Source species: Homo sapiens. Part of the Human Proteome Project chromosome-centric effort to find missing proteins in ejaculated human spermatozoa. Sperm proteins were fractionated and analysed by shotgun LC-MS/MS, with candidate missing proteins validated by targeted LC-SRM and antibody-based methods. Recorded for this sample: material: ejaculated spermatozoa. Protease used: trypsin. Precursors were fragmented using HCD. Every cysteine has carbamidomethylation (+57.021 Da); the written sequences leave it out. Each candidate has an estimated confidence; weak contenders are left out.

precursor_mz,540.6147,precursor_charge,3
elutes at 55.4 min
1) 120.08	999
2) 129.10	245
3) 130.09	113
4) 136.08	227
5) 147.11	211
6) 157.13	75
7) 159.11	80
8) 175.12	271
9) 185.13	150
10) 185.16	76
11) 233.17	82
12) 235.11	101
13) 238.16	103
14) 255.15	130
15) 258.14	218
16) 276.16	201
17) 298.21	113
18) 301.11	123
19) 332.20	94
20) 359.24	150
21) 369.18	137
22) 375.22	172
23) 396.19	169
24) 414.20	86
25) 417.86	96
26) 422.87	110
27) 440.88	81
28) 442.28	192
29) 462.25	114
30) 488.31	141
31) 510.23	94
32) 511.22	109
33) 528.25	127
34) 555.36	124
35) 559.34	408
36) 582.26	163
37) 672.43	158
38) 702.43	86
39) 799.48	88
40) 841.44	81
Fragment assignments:
* 147.11 = y1
* 276.16 = y2
* 375.22 = y3
* 488.31 = y4
* 559.34 = y5
* 672.43 = y6
* 301.11 = b3
* 414.20 = b4
* 528.25 = b5
* 129.10 = y1-H2O
* 130.09 = y1-NH3
* 258.14 = y2-H2O
* 396.19 = b4-H2O
* 510.23 = b5-H2O
* 511.22 = b5-NH3
* 582.26 = b6-NH3
* 157.13 = int LA-CO
* 185.13 = int LA
* 298.21 = int LAL
* 332.20 = int FLA
* 120.08 = imm F
Interpretation: QGDINASDFLALVEK
Assignment confidence: secure
PTMs: none
Mass error: +1.2 ppm
Share of listed intensity explained: 64%
Protein: EF-hand calcium-binding domain-containing protein 6 (EFCAB6, Q5THR3)
Taxon: Homo sapiens
Measured neutral mass: 1618.822 Da